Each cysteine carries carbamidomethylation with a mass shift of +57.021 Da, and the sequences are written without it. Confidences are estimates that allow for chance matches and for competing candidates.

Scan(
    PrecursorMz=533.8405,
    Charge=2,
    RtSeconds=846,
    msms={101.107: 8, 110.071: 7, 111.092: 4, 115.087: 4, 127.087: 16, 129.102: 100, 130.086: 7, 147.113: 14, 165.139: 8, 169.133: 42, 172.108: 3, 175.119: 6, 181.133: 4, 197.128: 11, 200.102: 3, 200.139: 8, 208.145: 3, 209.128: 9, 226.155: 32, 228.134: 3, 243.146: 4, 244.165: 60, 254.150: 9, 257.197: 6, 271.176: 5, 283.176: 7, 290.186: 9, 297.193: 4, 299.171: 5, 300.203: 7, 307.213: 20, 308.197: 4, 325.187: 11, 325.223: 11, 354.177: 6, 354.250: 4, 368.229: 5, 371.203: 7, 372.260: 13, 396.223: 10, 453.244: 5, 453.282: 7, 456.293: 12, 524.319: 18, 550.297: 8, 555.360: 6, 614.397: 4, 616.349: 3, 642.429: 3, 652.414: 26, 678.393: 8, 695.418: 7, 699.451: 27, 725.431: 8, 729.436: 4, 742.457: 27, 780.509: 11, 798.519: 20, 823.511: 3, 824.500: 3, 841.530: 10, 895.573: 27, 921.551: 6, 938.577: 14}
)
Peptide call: KPVGAAK[Carbamyl]KPK
Confidence in the match: 0.90
Runners-up: [Carbamyl]-KPVGAAKKPK, 0.10
The site of the modification is ambiguous.
Modifications: carbamylation on K7
Chemical formula: C48H87N15O12
Calculated mass: 1065.6659 Da
Mass error: +0.5 ppm
Explained intensity: 59%
Observed mass: 1065.666 Da
Explained peaks under the best match: 101.107 [a1], 129.102 [y1-H2O], 130.086 [y1-NH3], 147.113 [y1], 200.102 [int(GAA)], 208.145 [b2-H2O], 209.128 [b2-NH3], 226.155 [b2], 228.134 [int(VGA)], 244.165 [y2], 254.150 [b6-NH3 2+], 299.171 [int(VGAA)], 307.213 [b3-H2O], 308.197 [b3-NH3], 325.187 [int(PVGA)], 325.223 [b3], 354.250 [y3-H2O], 371.203 [int(GAAK[Carbamyl])], 372.260 [y3], 396.223 [int(PVGAA)], 453.282 [b5], 524.319 [b6], 614.397 [y5], 678.393 [b7-NH3], 695.418 [b7], 725.431 [y7-NH3], 742.457 [y7], 823.511 [b8], 824.500 [y8-NH3], 841.530 [y8], 921.551 [y9-NH3], 938.577 [y9]

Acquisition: The sample analysed here came from Homo sapiens. The sample: clinical group: histologically normal; time: adult; material: CD4+ T cells; extract: SDS-PAGE gel protein fractionation; method: gel fractionation, LTQ Orbitrap Velos; fraction: 13. The digest was prepared with trypsin. Fragmented using HCD.